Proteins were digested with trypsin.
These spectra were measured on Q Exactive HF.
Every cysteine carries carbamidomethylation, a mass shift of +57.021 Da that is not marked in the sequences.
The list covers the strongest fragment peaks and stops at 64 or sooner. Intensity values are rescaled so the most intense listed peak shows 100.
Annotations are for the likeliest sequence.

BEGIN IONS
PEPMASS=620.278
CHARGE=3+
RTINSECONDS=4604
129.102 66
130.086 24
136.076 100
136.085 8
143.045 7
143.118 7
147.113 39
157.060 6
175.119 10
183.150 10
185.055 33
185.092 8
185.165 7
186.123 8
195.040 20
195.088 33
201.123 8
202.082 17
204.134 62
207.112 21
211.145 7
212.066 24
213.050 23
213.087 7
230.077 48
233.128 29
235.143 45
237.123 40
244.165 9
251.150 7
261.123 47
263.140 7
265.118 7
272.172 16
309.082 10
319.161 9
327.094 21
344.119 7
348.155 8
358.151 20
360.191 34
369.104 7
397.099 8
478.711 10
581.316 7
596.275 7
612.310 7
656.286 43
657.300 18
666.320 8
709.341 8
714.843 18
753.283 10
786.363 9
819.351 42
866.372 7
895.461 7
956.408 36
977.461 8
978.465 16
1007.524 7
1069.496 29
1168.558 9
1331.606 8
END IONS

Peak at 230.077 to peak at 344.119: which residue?
The step is 114.042; asparagine (N) has residue mass 114.043 and matches it.

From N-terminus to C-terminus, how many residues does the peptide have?
Residues: 16.

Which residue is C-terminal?
Lysine (K).

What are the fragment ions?
immonium Y: 136.08
y1-H2O+: 129.10
y2+: 204.13
b2+: 230.08
internal-PY: 261.12
internal-YV-CO: 235.14
y6+: 656.29
y7+: 819.35
y1+: 147.11
y8+: 956.41
internal-PYV: 360.19
y9+: 1069.50
internal-PY-CO: 233.13
y1-NH3+: 130.09
b2-H2O+: 212.07
b2-NH3+: 213.05
b3-NH3+: 327.09
y12++: 714.84
a2+: 202.08
y8++: 478.71
y3+: 319.16
y10+: 1168.56
y2-H2O+: 186.12
internal-SP: 185.09
internal-SPY: 348.16
y11++: 666.32
b3+: 344.12
internal-LH: 251.15
internal-YV: 263.14

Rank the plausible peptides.
DNNSPYVLHYSSYDGK - 99%

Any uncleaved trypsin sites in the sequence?
Missed cleavages: none.

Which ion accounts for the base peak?
It is immonium Y at m/z 136.076: the immonium ion of tyrosine.

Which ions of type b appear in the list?
b2 and b3.

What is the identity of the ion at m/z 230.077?
Peak m/z 230.077 -> b2+: the first 2 residues (DN), charge 1+.